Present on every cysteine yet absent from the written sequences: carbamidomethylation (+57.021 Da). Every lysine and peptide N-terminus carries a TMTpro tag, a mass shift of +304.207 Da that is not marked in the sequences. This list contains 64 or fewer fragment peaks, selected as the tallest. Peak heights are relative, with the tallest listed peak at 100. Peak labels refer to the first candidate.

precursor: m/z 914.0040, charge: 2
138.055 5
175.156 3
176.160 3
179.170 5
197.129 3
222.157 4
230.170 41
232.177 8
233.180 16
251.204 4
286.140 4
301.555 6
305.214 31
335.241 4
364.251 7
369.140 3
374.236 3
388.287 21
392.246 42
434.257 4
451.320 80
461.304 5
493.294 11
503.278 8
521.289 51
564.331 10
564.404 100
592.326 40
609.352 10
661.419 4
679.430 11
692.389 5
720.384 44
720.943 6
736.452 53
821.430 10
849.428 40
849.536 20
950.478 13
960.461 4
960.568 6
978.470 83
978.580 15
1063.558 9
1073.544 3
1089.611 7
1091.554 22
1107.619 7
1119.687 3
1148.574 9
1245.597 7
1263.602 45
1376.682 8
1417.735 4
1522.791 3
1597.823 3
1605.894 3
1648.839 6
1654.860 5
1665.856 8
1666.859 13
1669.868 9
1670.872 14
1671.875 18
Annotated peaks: 451.320 [y1 +K] | 564.404 [y2 +L] | 679.430 [y3 +D] | 736.452 [y4 +G] | 849.536 [y5 +I] | 978.580 [y6 +E] | 1107.619 [y7 +E] | 392.246 [b1 +S] | 521.289 [b2 +E] | 592.326 [b3 +A] | 720.384 [b4 +Q] | 849.428 [b5 +E] | 978.470 [b6 +E] | 1091.554 [b7 +I] | 1148.574 [b8 +G] | 1263.602 [b9 +D] | 1376.682 [b10 +L] | 661.419 [y3-H2O] | 960.568 [y6-H2O] | 1089.611 [y7-H2O] | 503.278 [b2-H2O] | 960.461 [b6-H2O] | 1073.544 [b7-H2O] | 1245.597 [b9-H2O] | 364.251 [a1] | 493.294 [a2] | 564.331 [a3] | 692.389 [a4] | 821.430 [a5] | 950.478 [a6] | 1063.558 [a7] | 286.140 [int. IGD] | 305.214 [cleaved tag]
Top candidate: SEAQEEIGDLK
Certainty: high, 99%
Monoisotopic mass: 1825.9919 Da
Share of listed intensity explained: 77%
Bonds covered: 10 of 10
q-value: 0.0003
Protein: Cytospin-A (Specc1l, Q2KN99)
Protein's organism: Rattus norvegicus

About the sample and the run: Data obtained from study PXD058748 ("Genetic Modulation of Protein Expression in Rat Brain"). Species of origin: Rattus norvegicus. Sample conditions: material: whole brain. Peptides were produced with trypsin as the protease. Instrument: Orbitrap Fusion, HCD.